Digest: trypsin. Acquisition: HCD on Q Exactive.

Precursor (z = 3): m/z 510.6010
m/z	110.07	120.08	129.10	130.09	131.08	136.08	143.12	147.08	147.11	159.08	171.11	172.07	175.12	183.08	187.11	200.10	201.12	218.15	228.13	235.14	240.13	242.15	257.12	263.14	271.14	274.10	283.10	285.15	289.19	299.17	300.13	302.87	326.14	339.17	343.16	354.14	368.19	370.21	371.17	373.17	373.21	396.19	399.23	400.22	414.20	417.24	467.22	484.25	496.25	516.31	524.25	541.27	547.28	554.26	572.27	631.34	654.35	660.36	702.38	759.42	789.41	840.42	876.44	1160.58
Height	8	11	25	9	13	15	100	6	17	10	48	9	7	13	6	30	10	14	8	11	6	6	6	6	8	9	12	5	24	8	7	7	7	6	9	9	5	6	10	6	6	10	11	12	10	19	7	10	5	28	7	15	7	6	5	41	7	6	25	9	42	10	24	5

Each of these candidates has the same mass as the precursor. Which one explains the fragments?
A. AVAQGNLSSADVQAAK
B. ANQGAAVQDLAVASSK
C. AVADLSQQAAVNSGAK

AVAQGNLSSADVQAAK (A). The b and y ions that match come to 15 for A, 2 for B and 4 for C.

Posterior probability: 98%
Assigned peaks: a2 at 143.12; b2 at 171.11; y8 at 789.41; y6 at 631.34; int. AQ at 200.10; y5 at 516.31; y7 at 702.38; y1-H2O at 129.10; y3 at 289.19; y9 at 876.44; y4 at 417.24; y1 at 147.11; b6 at 541.27; y2 at 218.15; int. SA-CO at 131.08; y4-NH3 at 400.22; y4-H2O at 399.23; y2-NH3 at 201.12; int. AQGN at 371.17; int. SA at 159.08; int. ADVQ at 414.20; int. SAD at 274.10; y1-NH3 at 130.09; int. GN at 172.07; int. DVQ at 343.16; int. NL at 228.13; int. VAQ at 299.17; int. QAA at 271.14; b6-NH3 at 524.25; int. QGN at 300.13; b7 at 654.35; int. AQG at 257.12; b4 at 370.21; b3 at 242.15; int. SADV at 373.17; int. GNL at 285.15; y12 at 1160.58